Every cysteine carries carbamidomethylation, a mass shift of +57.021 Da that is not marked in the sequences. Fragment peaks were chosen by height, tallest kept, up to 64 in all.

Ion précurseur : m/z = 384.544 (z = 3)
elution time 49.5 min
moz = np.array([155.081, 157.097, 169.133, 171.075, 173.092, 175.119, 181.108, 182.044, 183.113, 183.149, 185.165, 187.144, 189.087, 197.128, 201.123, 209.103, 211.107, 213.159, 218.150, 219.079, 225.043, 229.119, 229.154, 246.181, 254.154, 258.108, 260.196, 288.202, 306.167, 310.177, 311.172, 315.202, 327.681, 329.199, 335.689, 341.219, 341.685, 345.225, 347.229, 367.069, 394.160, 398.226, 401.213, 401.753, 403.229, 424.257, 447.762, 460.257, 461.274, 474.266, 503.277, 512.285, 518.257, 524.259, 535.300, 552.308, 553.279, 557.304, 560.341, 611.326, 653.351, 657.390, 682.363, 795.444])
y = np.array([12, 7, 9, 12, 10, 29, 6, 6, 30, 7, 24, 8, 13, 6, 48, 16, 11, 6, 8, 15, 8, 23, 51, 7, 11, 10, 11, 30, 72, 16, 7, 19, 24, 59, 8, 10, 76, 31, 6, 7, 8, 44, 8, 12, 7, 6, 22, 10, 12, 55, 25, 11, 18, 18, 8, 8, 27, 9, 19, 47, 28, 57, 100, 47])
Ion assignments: 175.119 (y1) | 288.202 (y2) | 345.225 (y3) | 474.266 (y4) | 611.326 (y5) | 306.167 (y5^2+) | 682.363 (y6) | 341.685 (y6^2+) | 795.444 (y7) | 398.226 (y7^2+) | 447.762 (y8^2+) | 512.285 (y9^2+) | 258.108 (b3) | 503.277 (y9-H2O^2+) | 181.108 (internal-AH-CO) | 185.165 (internal-VI-CO) | 201.123 (internal-EV-CO) | 209.103 (internal-AH) | 211.107 (internal-EV-H2O) | 213.159 (internal-VI) | 229.119 (internal-EV)
Likeliest peptide: GAEVIAHEGLR
Est. probability: 99%
Not ruled out: none close
Chemical formula: C49H82N16O16
Calculated monoisotopic mass: 1150.6095 Da
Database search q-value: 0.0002
Organism: Aquifex aeolicus
Peptide ends: one end was not made by the enzyme

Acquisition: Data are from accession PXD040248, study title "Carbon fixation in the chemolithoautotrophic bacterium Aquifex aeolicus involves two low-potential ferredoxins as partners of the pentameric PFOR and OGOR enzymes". organism=Aquifex aeolicus. Sample details: strain: VF5; material: cells; medium: SME mineral medium with thiosulfate under H2/CO2; time: late exponential phase; extract: total protein extract (5% SDS), S-Trap digestion. Digestion was done with trypsin. The instrument in this experiment was Q Exactive; ions were fragmented by HCD.